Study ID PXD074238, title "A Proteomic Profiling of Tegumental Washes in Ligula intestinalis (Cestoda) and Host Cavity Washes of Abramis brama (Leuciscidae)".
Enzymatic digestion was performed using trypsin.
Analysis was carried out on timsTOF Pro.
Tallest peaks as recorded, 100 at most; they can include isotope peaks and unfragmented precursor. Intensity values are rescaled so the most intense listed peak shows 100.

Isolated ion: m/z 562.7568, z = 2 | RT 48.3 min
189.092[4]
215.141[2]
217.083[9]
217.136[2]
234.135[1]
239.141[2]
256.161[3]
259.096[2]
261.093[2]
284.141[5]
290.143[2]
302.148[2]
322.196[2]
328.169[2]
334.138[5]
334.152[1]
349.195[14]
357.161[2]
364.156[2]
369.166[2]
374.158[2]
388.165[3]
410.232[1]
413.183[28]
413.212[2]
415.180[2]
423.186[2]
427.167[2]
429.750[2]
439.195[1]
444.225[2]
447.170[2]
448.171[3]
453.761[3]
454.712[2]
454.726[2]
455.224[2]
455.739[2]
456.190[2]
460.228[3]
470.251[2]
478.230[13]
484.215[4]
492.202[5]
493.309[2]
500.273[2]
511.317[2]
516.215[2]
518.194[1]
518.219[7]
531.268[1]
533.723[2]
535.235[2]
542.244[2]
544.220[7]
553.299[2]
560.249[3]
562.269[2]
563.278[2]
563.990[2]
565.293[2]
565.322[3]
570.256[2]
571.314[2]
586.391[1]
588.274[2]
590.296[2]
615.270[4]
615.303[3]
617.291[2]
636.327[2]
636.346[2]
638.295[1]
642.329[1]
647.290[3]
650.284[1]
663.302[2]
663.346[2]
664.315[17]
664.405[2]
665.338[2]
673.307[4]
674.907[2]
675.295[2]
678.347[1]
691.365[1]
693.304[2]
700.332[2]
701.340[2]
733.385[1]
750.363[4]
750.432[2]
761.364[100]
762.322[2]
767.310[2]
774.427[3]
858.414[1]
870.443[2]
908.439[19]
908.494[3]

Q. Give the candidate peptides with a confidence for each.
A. SEFPWEMAK, probability 95%

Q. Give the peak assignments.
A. 349.195: y3; 478.230: y4; 664.315: y5; 761.364: y6; 908.439: y7; 454.726: y7++; 217.083: b2; 364.156: b3; 647.290: b5; 460.228: y4-H2O; 189.092: a2; 261.093: internal EM; 284.141: internal PW; 413.183: internal PWE; 447.170: internal WEM